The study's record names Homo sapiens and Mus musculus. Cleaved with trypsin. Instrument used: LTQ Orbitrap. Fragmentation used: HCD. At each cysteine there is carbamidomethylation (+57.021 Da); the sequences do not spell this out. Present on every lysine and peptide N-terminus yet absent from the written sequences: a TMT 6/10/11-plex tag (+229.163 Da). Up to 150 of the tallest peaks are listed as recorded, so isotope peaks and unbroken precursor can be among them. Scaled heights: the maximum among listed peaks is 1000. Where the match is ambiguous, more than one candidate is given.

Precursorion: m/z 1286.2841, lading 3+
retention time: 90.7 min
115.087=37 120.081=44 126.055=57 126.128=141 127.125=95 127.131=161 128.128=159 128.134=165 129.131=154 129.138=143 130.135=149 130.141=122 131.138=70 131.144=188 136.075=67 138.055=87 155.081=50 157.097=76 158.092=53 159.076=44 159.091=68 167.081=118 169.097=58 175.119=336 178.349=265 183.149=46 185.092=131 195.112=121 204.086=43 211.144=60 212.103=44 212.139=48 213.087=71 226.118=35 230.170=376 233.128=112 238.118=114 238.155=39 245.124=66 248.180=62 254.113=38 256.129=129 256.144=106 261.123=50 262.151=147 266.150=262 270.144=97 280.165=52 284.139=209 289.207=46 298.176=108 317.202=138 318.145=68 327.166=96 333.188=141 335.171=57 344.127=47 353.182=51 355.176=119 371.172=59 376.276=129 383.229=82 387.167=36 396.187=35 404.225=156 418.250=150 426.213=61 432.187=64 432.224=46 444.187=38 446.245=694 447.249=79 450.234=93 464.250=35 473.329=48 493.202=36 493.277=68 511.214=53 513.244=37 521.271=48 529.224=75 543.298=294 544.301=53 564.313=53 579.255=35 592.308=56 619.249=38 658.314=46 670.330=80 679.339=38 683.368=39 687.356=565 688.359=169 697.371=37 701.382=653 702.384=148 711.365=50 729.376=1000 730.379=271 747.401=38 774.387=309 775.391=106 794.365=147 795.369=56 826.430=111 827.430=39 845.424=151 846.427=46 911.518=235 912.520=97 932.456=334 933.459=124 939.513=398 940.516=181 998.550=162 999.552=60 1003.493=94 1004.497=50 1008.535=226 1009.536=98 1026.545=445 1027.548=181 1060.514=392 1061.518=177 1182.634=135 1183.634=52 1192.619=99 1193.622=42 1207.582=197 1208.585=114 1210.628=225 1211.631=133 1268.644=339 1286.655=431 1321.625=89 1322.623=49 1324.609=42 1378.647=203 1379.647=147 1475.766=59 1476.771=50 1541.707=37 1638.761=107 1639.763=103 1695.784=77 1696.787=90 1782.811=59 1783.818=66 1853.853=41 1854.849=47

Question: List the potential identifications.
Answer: SEPWPLSPSPPAPSAASDASGPYGNFGASASPWAASR
Estimated probability: 0.99

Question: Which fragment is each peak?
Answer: y1+ at 175.119; y2+ at 262.151; y3+ at 333.188; y4+ at 404.225; y6+ at 687.356; y7+ at 774.387; y8+ at 845.424; y9+ at 932.456; y10+ at 1003.493; y11+ at 1060.514; y12+ at 1207.582; y13+ at 1321.625; y14+ at 1378.647; y15+ at 1541.707; y16+ at 1638.761; y17+ at 1695.784; y18+ at 1782.811; y19+ at 1853.853; b1+ at 317.202; b2+ at 446.245; b3+ at 543.298; b4+ at 729.376; b5+ at 826.430; b6+ at 939.513; b7+ at 1026.545; b9+ at 1210.628; b12+ at 1475.766; y1-NH3+ at 158.092; y2-NH3+ at 245.124; y6-NH3+ at 670.330; b4-H2O+ at 711.365; b7-H2O+ at 1008.535; b9-H2O+ at 1192.619; a1+ at 289.207; a2+ at 418.250; a4+ at 701.382; a6+ at 911.518; a7+ at 998.550; a9+ at 1182.634; int(GP) at 155.081; int(SP-CO) at 157.097; int(SA) at 159.076; int(SP-H2O) at 167.081; int(PA) at 169.097; int(PL-CO) at 183.149; int(SP) at 185.092; int(PP) at 195.112; int(PL) at 211.144; int(PY-CO) at 233.128; int(APS-H2O) at 238.118; int(APS) at 256.129; int(PW-CO) at 256.144; int(PY) at 261.123; int(PPA) at 266.150; int(PLS-H2O) at 280.165; int(PW) at 284.139; int(PLS) at 298.176; int(GPY) at 318.145; int(APSA) at 327.166; int(SPPA) at 353.182; int(PWA) at 355.176; int(SPW) at 371.172; int(PWAA) at 426.213; int(PYGN) at 432.187; int(PSPPA) at 450.234; int(PWAAS) at 513.244; int(PPAPSA) at 521.271; int(PSAASD) at 529.224; int(PYGNF) at 579.255; immonium F at 120.081; immonium Y at 136.075; immonium W at 159.091; whole tag at 230.170; reporter ion at 126.128; reporter ion at 127.125; reporter ion at 127.131; reporter ion at 128.128; reporter ion at 128.134; reporter ion at 129.131; reporter ion at 129.138; reporter ion at 130.135; reporter ion at 130.141; reporter ion at 131.138; reporter ion at 131.144; b2+ M+1 at 447.249; b3+ M+1 at 544.301; y6+ M+1 at 688.359; a4+ M+1 at 702.384; b4+ M+1 at 730.379; y7+ M+1 at 775.391; b5+ M+1 at 827.430; y8+ M+1 at 846.427; a6+ M+1 at 912.520; y9+ M+1 at 933.459; b6+ M+1 at 940.516; a7+ M+1 at 999.552; y10+ M+1 at 1004.497; b7-H2O+ M+1 at 1009.536; b7+ M+1 at 1027.548; y11+ M+1 at 1061.518; a9+ M+1 at 1183.634; b9-H2O+ M+1 at 1193.622; y12+ M+1 at 1208.585; b9+ M+1 at 1211.631; y13+ M+1 at 1322.623; y14+ M+1 at 1379.647; b12+ M+1 at 1476.771; y16+ M+1 at 1639.763; y17+ M+1 at 1696.787; y18+ M+1 at 1783.818; y19+ M+1 at 1854.849

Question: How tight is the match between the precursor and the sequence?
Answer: Error in ppm: -0.7 (calculated m/z 1286.2850).